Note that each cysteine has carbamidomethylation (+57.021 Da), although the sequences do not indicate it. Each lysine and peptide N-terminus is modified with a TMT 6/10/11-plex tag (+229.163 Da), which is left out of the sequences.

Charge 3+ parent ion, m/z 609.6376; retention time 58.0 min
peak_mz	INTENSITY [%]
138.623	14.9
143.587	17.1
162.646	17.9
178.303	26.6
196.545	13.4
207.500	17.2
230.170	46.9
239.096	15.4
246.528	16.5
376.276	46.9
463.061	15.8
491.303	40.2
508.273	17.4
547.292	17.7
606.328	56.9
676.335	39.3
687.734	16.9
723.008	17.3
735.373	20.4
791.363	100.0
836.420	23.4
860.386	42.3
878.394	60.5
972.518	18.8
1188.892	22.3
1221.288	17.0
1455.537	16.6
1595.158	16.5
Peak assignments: y1 +K at 376.276; y2 +D at 491.303; y3 +D at 606.328; y4 +E at 735.373; y5 +T at 836.420; b3 +DTT at 547.292; b4 +E at 676.335; b5 +D at 791.363; b6 +S at 878.394; b6-H2O at 860.386; intact tag at 230.170
First choice: DTTEDSITEDDK
Reliability: confident
PTMs: only the fixed ones | Elemental formula: C69[13C]8H125N15[15N]2O33 | Theoretical neutral mass: 1825.8835 Da | Error: +4.1 ppm | Intensity explained: 62% | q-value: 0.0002 | Neutral mass: 1825.891 Da | Order taken from the database: D1-T3

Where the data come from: The sample was obtained from Mus musculus. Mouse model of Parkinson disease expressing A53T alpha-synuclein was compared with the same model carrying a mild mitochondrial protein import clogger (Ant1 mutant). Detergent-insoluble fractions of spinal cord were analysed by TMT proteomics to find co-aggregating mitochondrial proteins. Sample conditions: material: spinal cord, Triton X-100 insoluble fraction; extract: 0.5% Triton X-100 insoluble fraction. Proteins were proteolysed with trypsin. The peptides were measured on Orbitrap Fusion Lumos.